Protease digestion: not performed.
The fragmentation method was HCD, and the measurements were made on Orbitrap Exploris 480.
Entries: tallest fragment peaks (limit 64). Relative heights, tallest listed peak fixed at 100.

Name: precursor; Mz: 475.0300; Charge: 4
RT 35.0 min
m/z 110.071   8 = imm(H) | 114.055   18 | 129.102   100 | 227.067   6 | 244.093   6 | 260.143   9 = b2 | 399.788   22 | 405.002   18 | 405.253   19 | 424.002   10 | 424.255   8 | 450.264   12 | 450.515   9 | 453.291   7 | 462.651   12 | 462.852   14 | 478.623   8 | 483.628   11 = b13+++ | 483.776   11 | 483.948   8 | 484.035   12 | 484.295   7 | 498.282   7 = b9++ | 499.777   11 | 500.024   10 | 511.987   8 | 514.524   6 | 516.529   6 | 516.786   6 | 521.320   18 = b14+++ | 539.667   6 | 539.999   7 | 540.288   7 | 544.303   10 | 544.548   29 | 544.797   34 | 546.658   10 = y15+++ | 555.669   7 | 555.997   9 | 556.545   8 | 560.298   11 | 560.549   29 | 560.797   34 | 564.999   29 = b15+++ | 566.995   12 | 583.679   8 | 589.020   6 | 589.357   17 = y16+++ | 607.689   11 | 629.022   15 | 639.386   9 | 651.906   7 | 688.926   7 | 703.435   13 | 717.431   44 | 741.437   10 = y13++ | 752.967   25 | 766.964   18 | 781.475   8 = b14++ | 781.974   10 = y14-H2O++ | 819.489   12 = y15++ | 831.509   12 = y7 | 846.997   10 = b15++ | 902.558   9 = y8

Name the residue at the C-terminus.
Serine [S].

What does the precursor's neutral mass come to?
1896.091 Da, the result of (m/z minus 1.00728) times 4.

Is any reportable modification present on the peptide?
No reportable modification.

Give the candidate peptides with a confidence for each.
MKGVGTRHKALIRIMVS
Conf.: 99%

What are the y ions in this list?
y7, y8, y13, y15 and y16.

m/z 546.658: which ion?
At m/z 546.658 the ion is y15+++, which denotes the last 15 residues (GVGTRHKALIRIMVS), charge 3+.